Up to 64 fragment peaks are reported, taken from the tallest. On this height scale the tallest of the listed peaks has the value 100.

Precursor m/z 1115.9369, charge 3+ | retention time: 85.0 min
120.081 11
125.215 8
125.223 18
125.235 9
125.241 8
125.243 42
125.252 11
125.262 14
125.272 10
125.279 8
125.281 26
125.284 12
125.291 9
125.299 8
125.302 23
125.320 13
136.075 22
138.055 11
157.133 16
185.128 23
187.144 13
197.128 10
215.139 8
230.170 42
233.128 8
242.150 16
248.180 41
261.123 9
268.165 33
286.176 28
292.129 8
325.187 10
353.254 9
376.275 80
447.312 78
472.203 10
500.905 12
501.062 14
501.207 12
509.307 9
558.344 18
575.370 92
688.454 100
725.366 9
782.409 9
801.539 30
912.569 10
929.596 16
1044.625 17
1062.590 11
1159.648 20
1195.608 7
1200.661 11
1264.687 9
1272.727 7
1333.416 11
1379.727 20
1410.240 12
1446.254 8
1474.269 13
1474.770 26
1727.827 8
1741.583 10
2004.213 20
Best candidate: LATLGAYEQYLRPYIGTYLDDQIIQAK(tmt)
How sure: 99%
Modified residues: a TMT 6/10/11-plex tag on K27 | Mass error: +0.9 ppm | Bonds covered: 14 of 26 | From protein: Apolipoprotein A-II (apoa2, A0A8C5A7M9) | Residues whose order the peaks leave open: L1-A2, G5-A6, Y7-R12, P13-Y18
Fragment annotation: 376.275 -> y1; 447.312 -> y2; 575.370 -> y3; 688.454 -> y4; 801.539 -> y5; 929.596 -> y6; 1044.625 -> y7; 1159.648 -> y8; 1272.727 -> y9; 1410.240 -> y21++; 1474.269 -> y23++; 185.128 -> b2; 286.176 -> b3; 1379.727 -> b12; 558.344 -> y3-NH3; 912.569 -> y6-NH3; 268.165 -> b3-H2O; 509.307 -> b6-H2O; 157.133 -> a2; 187.144 -> int(TL-CO); 197.128 -> int(TL-H2O); 215.139 -> int(TL); 233.128 -> int(PY-CO); 242.150 -> int(QI); 261.123 -> int(PY); 292.129 -> int(QY); 472.203 -> int(LDDQ); 136.075 -> immonium Y; 230.170 -> cleaved tag; 1474.770 -> y23++ M+1

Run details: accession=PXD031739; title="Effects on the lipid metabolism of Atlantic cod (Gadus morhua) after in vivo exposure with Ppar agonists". Source organism: Gadus morhua. Recorded for this sample: material: liver. The peptides result from digestion with trypsin. The instrument was Q Exactive, and the fragmentation method was HCD.